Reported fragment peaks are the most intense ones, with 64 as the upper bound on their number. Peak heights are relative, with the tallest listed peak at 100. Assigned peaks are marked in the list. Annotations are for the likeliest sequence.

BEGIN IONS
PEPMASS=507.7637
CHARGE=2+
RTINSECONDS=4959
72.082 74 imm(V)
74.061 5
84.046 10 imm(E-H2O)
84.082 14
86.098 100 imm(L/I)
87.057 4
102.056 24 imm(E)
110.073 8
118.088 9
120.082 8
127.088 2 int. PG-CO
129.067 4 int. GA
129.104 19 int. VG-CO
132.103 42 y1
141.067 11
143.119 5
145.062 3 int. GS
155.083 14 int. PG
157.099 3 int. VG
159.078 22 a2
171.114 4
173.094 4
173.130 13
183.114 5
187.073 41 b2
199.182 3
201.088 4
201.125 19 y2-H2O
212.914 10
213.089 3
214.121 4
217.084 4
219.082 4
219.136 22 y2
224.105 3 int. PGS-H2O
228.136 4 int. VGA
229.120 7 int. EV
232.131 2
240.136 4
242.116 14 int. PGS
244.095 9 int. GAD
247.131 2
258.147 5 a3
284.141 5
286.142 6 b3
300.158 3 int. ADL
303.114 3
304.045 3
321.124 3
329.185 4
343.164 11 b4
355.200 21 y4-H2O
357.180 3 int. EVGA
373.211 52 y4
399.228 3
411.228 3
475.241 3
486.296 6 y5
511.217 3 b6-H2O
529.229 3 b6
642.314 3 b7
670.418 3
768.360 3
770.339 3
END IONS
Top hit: GEVGADLPGSL
Certainty: 99%
Next best: none close
Chemical formula: C43H71N11O17
Precursor mass error: +9.8 ppm
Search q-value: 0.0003
Protein match: Treslin (TICRR, Q7Z2Z1)
Taxon: Homo sapiens
Neutral mass: 1013.513 Da

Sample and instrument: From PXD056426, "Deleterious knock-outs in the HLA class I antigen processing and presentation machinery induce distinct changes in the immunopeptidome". Sampled organism(s): Homo sapiens. The sample: strain: HAP1; material: cultured cells; extract: HLA class I immunopeptides (W6/32 immunoprecipitation). Keep in mind that nobody digested this sample with a protease before measuring it. Instrument: Q Exactive HF (fragmentation by HCD).